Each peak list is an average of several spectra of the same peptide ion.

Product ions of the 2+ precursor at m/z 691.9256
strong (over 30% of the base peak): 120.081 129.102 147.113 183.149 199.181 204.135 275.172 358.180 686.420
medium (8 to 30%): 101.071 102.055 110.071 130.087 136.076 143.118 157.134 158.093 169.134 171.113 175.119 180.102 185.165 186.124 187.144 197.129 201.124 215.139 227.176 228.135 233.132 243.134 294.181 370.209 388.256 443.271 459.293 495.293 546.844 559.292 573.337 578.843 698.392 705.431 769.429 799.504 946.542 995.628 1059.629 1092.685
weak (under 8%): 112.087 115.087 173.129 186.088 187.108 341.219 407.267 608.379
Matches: {"LIPLM[+15.9949]ILNALAGK": "99%"}
Modifications: oxidation on M5; Backbone bonds with an ion: 11 of 12; Order not fixed by the main ion series: none
Explained peaks: 129.10 is y(1)-H2O | 130.09 is y(1)-NH3 | 147.11 is y(1) | 186.12 is y(2)-H2O | 187.11 is y(2)-NH3 | 199.18 is a(2) | 204.14 is y(2) | 227.18 is b(2) | 275.17 is y(3) | 341.22 is ILN internal | 358.18 is PLM[+15.9949] internal | 370.21 is NALA internal | 388.26 is y(4) | 459.29 is y(5) | 546.84 is y(11)-CH4SO^2 | 573.34 is y(6) | 578.84 is y(11)^2 | 686.42 is y(7) | 698.39 is PLM[+15.9949]ILN internal | 799.50 is y(8) | 946.54 is y(9) | 995.63 is y(10)-CH4SO | 1059.63 is y(10) | 1092.69 is y(11)-CH4SO

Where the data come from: Organism of origin: Escherichia coli. MS2 fragmentation method: HCD.